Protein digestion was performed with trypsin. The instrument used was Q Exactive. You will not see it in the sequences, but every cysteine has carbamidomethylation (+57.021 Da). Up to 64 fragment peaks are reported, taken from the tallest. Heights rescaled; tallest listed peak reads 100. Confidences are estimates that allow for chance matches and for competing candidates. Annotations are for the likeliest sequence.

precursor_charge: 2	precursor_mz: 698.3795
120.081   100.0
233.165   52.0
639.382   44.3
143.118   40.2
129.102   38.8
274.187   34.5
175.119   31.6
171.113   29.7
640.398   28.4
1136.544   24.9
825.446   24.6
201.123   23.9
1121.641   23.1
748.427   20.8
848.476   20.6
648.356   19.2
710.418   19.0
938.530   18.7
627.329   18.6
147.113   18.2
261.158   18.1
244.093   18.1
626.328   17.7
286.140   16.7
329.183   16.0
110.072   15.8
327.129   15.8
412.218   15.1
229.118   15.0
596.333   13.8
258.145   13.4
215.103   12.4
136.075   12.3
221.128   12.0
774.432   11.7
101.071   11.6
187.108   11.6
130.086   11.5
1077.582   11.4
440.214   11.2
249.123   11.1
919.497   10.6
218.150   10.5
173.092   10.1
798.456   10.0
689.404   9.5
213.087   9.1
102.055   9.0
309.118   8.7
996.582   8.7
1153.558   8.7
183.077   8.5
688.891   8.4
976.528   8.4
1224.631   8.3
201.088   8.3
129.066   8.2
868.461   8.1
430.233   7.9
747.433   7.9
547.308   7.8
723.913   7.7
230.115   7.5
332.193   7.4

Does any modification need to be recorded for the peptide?
No.

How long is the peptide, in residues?
The peptide has 14 residues.

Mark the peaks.
y1 +K = 147.11, y2 +N = 261.16, y3 +A = 332.19, y6 +PPL = 639.38, y7 +A = 710.42, y8 +D = 825.45, y9 +L = 938.53, b2 +EA = 201.09, y1-H2O = 129.10, y1-NH3 = 130.09, b2-H2O = 183.08, b4-H2O = 327.13, b5-H2O = 440.21, a1 = 102.06, a2 = 173.09

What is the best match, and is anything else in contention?
EASGLLDAPPLANK
Chance of being right: 0.99

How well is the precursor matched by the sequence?
The theoretical value, m/z 698.3775, yields a relative error of +2.8 ppm.

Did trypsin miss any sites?
No.

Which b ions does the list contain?
b2.

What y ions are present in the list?
y1, y2, y3, y6, y7, y8 and y9.